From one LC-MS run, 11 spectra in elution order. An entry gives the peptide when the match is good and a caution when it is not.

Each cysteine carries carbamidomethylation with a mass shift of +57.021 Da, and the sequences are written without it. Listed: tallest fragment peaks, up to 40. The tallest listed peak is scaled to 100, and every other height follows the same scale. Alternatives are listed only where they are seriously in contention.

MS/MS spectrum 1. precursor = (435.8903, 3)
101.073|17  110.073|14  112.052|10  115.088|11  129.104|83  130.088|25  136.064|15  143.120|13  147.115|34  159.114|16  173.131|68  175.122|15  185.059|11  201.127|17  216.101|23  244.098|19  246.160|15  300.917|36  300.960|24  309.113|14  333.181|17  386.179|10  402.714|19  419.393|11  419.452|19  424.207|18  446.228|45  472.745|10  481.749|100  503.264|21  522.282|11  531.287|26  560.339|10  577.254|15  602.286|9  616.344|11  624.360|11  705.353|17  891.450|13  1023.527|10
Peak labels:
- y1-H2O, 129.104
- y1-NH3, 130.088
- y1, 147.115
- a2, 216.101
- b2, 244.098
- y3, 333.181
- y7++, 402.714
- y8++, 446.228
- y9-H2O++, 472.745
- y9++, 481.749
- y10-H2O++, 522.282
- y10++, 531.287
- y5, 577.254
- y6, 705.353
- y8, 891.450
Likeliest peptide: NEVASVKEDGEK isolated at M+1, probability 99%
PTMs: none; Cleavages seen: 8 of 11; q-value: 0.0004; Protein: Large ribosomal subunit protein bL17 (rplQ, A0A2R7ZTY5); Residues the ladder does not order: N1-E2, E8-D9, G10-E11

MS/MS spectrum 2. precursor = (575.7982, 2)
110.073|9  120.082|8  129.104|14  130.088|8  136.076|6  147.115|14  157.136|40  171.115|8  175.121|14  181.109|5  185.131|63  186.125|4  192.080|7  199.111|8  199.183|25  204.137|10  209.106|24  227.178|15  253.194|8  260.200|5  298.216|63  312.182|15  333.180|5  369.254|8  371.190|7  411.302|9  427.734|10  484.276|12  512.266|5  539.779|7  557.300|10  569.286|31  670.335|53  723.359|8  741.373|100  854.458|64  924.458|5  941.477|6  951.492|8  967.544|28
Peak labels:
- imm H, 110.073
- imm F, 120.082
- y1-H2O, 129.104
- y1-NH3, 130.088
- imm Y, 136.076
- y1, 147.115
- a2, 181.109
- b2, 209.106
- y2, 260.200
- y8++, 539.779
- y7-NH3, 924.458
- y7, 941.477
Likeliest peptide: AHQNEYFLK isolated at M+1, probability 80%

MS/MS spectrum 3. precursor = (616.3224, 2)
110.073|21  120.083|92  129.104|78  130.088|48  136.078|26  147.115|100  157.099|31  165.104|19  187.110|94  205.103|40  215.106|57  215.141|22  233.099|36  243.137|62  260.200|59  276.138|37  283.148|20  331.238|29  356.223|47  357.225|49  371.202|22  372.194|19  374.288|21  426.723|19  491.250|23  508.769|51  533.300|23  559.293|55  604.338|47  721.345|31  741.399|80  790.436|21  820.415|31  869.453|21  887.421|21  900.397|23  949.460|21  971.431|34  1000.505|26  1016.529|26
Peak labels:
- imm H, 110.073
- imm F, 120.083
- y1-H2O, 129.104
- y1-NH3, 130.088
- y1, 147.115
- a2, 187.110
- b2, 215.106
- y2, 260.200
- FQ internal, 276.138
- y3, 331.238
- y7++, 371.202
- y8-NH3++, 426.723
- y9++, 508.769
- y5, 533.300
- y6, 604.338
- y7, 741.399
- y8, 869.453
- b8, 900.397
- b9, 971.431
- y9, 1016.529
Likeliest peptide: DVFQHASDALK isolated at M+1, probability 99%
PTMs: none; Cleavages seen: 8 of 10; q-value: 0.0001; Protein: Malonyl CoA-acyl carrier protein transacylase (fabD, A0A2R7ZZJ1); Residues the ladder does not order: D1-V2, S7-D8

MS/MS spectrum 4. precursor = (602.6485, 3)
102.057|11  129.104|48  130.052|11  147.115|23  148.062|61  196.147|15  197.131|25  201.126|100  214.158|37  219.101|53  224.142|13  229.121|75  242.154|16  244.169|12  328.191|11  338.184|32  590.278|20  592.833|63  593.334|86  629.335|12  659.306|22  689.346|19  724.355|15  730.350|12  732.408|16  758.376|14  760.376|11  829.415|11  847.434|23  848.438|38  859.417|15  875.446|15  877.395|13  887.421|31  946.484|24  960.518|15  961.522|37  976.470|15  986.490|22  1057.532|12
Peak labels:
- y2, 338.184
- y4, 590.278
- b6, 629.335
- y5, 689.346
- y13-NH3++, 730.350
- b7, 760.376
- y7, 875.446
- y8, 946.484
Likeliest peptide: KISANDMVASVVHDYR isolated at M+1, probability 90%
PTMs: none; Cleavages seen: 7 of 15; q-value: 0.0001; Protein: DNA starvation/stationary phase protection protein (MX635_09865, A0AAW8RF10); Residues the ladder does not order: K1-D6, S10-V11, H13-D14, Y15-R16

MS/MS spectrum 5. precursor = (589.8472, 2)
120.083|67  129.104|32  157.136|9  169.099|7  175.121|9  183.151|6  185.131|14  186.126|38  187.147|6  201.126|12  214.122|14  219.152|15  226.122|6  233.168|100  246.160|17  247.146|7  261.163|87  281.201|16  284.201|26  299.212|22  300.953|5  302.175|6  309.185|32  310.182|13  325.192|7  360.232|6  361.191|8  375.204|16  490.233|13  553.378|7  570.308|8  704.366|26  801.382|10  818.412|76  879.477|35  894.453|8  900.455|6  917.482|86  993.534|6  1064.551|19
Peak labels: none made
Likeliest peptide: no confident match

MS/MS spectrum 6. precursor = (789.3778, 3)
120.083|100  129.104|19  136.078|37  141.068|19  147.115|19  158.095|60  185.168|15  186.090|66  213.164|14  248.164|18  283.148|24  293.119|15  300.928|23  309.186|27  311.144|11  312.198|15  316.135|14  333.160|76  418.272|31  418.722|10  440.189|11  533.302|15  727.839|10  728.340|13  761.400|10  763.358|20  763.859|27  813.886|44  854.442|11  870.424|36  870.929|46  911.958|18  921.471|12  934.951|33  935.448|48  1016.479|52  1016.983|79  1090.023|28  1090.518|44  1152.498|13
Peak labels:
- imm F, 120.083
- y1-H2O, 129.104
- imm Y, 136.078
- y1, 147.115
- a2, 158.095
- b2, 186.090
- y2, 248.164
- FY-CO internal, 283.148
- YE internal, 293.119
- FY internal, 311.144
- b3-NH3, 316.135
- b3, 333.160
- y4, 418.272
- FYE internal, 440.189
- y5, 533.302
- y13++, 727.839
- y13++ 13C, 728.340
- y14++, 763.358
- y14++ 13C, 763.859
- y15++, 813.886
- y16++, 870.424
- y16++ 13C, 870.929
- y17++, 934.951
- y17++ 13C, 935.448
- y18++, 1016.479
- y18++ 13C, 1016.983
- y19++, 1090.023
- y10, 1090.518
Likeliest peptide: NAFYELTANYSGDRNDDGLTK isolated at M+2, probability 99%
PTMs: none; Cleavages seen: 12 of 20; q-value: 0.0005; Protein: ATP-dependent helicase/nuclease subunit A (addA, A0AAW8RAB4); Residues the ladder does not order: N1-A2, N9-S11, G12-D16, G18-L19

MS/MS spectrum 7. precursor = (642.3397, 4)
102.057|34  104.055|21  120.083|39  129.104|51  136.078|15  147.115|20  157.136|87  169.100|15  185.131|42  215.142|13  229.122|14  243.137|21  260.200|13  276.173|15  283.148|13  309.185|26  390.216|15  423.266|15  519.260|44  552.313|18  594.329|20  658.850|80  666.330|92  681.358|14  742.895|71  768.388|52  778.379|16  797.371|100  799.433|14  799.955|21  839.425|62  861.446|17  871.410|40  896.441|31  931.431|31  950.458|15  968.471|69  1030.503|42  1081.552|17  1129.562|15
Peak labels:
- imm E, 102.057
- imm F, 120.083
- y1-H2O, 129.104
- imm Y, 136.078
- y1, 147.115
- AI-CO internal, 157.136
- PA internal, 169.100
- AI internal, 185.131
- IE-CO internal, 215.142
- EV internal, 229.122
- IE internal, 243.137
- y2, 260.200
- b2, 276.173
- y3, 423.266
- y4, 552.313
- b10++, 594.329
- b11++, 658.850
- y5, 681.358
- b13++, 742.895
- y6, 768.388
- b14++, 799.433
- y7, 839.425
- y8-H2O, 950.458
- y8, 968.471
- y9, 1081.552
Likeliest peptide: FKKPTEEVVEEPAIEASEEYLK isolated at M+1, probability 99%
PTMs: none; Cleavages seen: 12 of 21; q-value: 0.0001; Protein: Large-conductance mechanosensitive channel (mscL, A0A2R8A3B7); Residues the ladder does not order: F1-K2, K3-E10, P12-A13

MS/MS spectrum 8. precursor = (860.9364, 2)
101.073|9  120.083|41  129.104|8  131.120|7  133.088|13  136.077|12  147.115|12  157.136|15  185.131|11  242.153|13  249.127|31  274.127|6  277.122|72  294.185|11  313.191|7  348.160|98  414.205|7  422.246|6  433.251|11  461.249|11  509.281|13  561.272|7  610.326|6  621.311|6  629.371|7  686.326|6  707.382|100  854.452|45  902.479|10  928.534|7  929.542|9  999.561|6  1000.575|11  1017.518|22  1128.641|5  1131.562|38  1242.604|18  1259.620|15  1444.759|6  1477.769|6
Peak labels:
- imm Q, 101.073
- imm F, 120.083
- y1-H2O, 129.104
- imm Y, 136.077
- y1, 147.115
- AL-CO internal, 157.136
- AL internal, 185.131
- LQ internal, 242.153
- a2, 249.127
- b2, 277.122
- y2, 294.185
- ALQ internal, 313.191
- b3, 348.160
- PTSQ internal, 414.205
- y3, 422.246
- a4, 433.251
- b4, 461.249
- y4, 509.281
- PTSQF internal, 561.272
- y5, 610.326
- y10-H2O++, 621.311
- b6-NH3, 686.326
- y6, 707.382
- y7, 854.452
- y8, 1017.518
- y9, 1131.562
- y10-NH3, 1242.604
- y10, 1259.620
Likeliest peptide: FEALQNYFPTSQFK isolated at M+1, probability 99%
PTMs: none; Cleavages seen: 12 of 13; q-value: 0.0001; Residues the ladder does not order: F1-E2

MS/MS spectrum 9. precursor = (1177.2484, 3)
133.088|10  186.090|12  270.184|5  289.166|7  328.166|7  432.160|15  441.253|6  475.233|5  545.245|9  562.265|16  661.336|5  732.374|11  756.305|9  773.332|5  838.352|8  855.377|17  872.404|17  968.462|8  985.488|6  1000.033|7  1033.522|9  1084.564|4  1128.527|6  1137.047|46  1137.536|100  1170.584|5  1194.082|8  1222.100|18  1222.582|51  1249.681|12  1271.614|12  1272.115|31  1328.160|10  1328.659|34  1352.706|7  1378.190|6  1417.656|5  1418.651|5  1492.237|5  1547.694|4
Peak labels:
- b2, 186.090
- IVG internal, 270.184
- y2, 289.166
- NNV internal, 328.166
- b4, 432.160
- INNV internal, 441.253
- y4, 475.233
- b5, 545.245
- y5, 562.265
- y6, 661.336
- y7, 732.374
- b7-NH3, 756.305
- b7, 773.332
- b8-NH3, 855.377
- b8, 872.404
- b9-NH3, 968.462
- b9, 985.488
- y10, 1033.522
- b10, 1084.564
- y21-H2O++, 1128.527
- y21++, 1137.536
- y11, 1170.584
- y23++, 1222.582
- y24++, 1272.115
- y25++, 1328.659
- y26++, 1378.190
- y13, 1417.656
- y13 13C, 1418.651
- y28++, 1492.237
Likeliest peptide: ANMDINNVIVGIPSN(deam)SVEIESCHGMIAVSGENR isolated at M+2, probability 90%
PTMs: deamidation on N15; Cleavages seen: 16 of 32; Protein: Cell division protein FtsA (ftsA, A0A5F0MCU1); Residues the ladder does not order: A1-N2, M3-D4, G11-I12, P13-E20, S21-C22, G24-I26, G30-E31, N32-R33

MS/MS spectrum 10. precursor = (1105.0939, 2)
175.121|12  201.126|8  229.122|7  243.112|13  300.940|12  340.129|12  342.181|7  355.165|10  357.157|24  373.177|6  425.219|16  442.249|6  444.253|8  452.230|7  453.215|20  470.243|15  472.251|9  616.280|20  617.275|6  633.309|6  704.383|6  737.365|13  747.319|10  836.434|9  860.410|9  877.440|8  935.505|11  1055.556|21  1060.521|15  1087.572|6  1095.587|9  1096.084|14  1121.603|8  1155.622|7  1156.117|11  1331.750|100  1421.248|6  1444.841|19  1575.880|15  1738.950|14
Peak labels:
- y1, 175.121
- LS internal, 201.126
- EV internal, 229.122
- b2, 243.112
- b3-NH3, 340.129
- NNI internal, 342.181
- b3, 357.157
- a4, 442.249
- b4-H2O, 452.230
- b4-NH3, 453.215
- b4, 470.243
- b5-NH3, 616.280
- b5, 633.309
- y6, 737.365
- b6-NH3, 747.319
- y7, 836.434
- b7-NH3, 860.410
- b7, 877.440
- y8, 935.505
- b9, 1087.572
- prec-H2O++, 1095.587
- prec-NH3++, 1096.084
- y10, 1121.603
- y12, 1331.750
- y13, 1444.841
- y14, 1575.880
- y15, 1738.950
Likeliest peptide: QNNIYMLPLSVVVGNEVYR isolated at M+1, probability 99%
PTMs: none; Cleavages seen: 11 of 18; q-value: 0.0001; Residues the ladder does not order: Q1-N2, P8-L9, S10-V11, G14-Y18

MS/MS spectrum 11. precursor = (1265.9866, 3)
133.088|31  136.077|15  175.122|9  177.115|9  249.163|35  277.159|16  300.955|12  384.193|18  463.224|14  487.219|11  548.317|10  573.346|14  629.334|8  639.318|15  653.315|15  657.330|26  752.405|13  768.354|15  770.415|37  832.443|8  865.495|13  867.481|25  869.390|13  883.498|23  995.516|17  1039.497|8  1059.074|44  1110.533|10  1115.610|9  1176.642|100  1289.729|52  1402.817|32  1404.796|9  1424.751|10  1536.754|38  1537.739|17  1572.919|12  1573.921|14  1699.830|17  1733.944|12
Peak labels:
- imm Y, 136.077
- a2, 249.163
- b2, 277.159
- PTGQ internal, 384.193
- b4, 463.224
- y15++, 867.481
- y19++, 1059.074
- y20++, 1115.610
- y12, 1424.751
- y15, 1733.944
Likeliest peptide: YIEGISDDDIMALEIPTGQPLVYELNEDLSVSKK isolated at M+1, probability 60%

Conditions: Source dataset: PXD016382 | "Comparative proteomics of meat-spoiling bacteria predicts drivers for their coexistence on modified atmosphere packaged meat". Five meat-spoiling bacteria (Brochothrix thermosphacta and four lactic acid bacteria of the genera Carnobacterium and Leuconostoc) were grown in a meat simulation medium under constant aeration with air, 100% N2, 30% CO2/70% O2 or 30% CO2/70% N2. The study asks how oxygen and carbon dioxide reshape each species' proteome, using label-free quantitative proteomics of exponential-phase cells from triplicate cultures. The protein sample was treated with trypsin for digestion. Recorded with HCD fragmentation (instrument: Q Exactive HF-X).